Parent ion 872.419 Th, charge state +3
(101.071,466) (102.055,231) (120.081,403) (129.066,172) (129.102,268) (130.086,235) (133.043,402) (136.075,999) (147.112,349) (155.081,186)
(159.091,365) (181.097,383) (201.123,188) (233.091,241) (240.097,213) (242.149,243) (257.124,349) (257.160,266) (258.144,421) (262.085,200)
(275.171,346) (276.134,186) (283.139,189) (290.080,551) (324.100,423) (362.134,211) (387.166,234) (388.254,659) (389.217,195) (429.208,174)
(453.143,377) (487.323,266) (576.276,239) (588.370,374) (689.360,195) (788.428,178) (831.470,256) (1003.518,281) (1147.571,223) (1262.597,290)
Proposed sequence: ATQQFLVYC[+57.0215]EIDGSGN[+0.9840]GWTVLQK, 0.95
Modifications: carbamidomethylation on C9 and deamidation on N16
Molecular formula: C116H175N29O38S
Share of listed intensity explained: 88%
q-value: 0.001
Observed mass: 2614.235 Da
Order not shown by the fragments: A1-Q4, Y8-I11, G13-S14, G15-N16, G17-W18
Identified fragments:
(101.071,466)[imm. Q] (102.055,231)[imm. E] (120.081,403)[imm. F] (129.066,172)[unassigned] (129.102,268)[y1-18] (130.086,235)[y1-17] (133.043,402)[imm. C(cam)] (136.075,999)[imm. Y] (147.112,349)[y1] (155.081,186)[b2-18]
(159.091,365)[imm. W] (181.097,383)[unassigned] (201.123,188)[int TV] (233.091,241)[unassigned] (240.097,213)[unassigned] (242.149,243)[int LQ] (257.124,349)[int QQ] (257.160,266)[y2-18] (258.144,421)[y2-17] (262.085,200)[int C[+57.0215]E-28]
(275.171,346)[y2] (276.134,186)[int QF] (283.139,189)[b3-18] (290.080,551)[int C[+57.0215]E] (324.100,423)[int YC[+57.0215]] (362.134,211)[unassigned] (387.166,234)[unassigned] (388.254,659)[y3] (389.217,195)[int QFL] (429.208,174)[b4]
(453.143,377)[int YC[+57.0215]E] (487.323,266)[y4] (576.276,239)[b5] (588.370,374)[y5] (689.360,195)[b6] (788.428,178)[b7] (831.470,256)[y7] (1003.518,281)[y9] (1147.571,223)[y11] (1262.597,290)[y12]

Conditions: The biological material was derived from Rattus norvegicus. Conditions of this sample: method: nanoLC-MS/MS, data-dependent acquisition, label-free. Digestion of the proteins employed trypsin.